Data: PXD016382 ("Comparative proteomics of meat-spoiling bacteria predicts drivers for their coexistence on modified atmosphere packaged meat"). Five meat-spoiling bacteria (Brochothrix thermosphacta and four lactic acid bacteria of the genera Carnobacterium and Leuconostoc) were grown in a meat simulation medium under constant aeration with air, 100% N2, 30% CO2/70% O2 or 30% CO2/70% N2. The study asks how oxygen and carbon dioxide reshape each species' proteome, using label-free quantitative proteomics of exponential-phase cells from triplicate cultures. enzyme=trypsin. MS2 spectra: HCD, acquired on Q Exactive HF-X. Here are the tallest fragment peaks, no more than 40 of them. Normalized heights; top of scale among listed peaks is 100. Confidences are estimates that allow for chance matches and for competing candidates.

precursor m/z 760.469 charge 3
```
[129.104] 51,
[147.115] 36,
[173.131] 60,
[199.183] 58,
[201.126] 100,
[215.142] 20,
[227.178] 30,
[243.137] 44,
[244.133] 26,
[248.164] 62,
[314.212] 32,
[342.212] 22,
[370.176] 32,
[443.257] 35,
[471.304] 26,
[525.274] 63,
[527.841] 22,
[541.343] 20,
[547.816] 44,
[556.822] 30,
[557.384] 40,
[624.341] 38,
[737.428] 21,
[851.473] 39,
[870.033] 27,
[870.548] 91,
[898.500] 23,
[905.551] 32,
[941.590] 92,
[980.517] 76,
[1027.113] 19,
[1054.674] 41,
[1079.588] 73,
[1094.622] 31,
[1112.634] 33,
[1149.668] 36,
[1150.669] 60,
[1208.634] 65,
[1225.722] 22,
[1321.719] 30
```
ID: LLDKAVEELTLIAGQKPVITK
Posterior probability: 0.99
Modified residues: none | Chemical formula: C104H183N25O31 | Intensity explained: 52% | Source protein: Large ribosomal subunit protein uL5 (rplE, A0A1D2KUG4) | Residues: 49-69 | Species: Brochothrix thermosphacta | Residues whose order the peaks leave open: D3-K4, V6-E8, L9-T10, G14-I19
Matched peaks:
129.10	y1-H2O+
147.12	y1+
199.18	a2+
215.14	int LT
227.18	b2+
243.14	int EL
244.13	int DK
248.16	y2+
314.21	a3+
527.84	y10++
541.34	b5+
547.82	b10-H2O++
556.82	b10++
870.03	y16++
870.55	y8+
898.50	b8+
905.55	y17++
941.59	y9+
1027.11	y19++
1054.67	y10+
1094.62	b10-H2O+
1112.63	b10+
1225.72	b11+
Apparently also in the isolation window: SLLEVENLVGGYTK/2 at m/z 761.42, with b2+ 201.13, b4+ 443.26, y5+ 525.27, y6+ 624.34, y7+ 737.43, y8+ 851.47, y9+ 980.52, y10+ 1079.59, y11+ 1208.63, y12+ 1321.72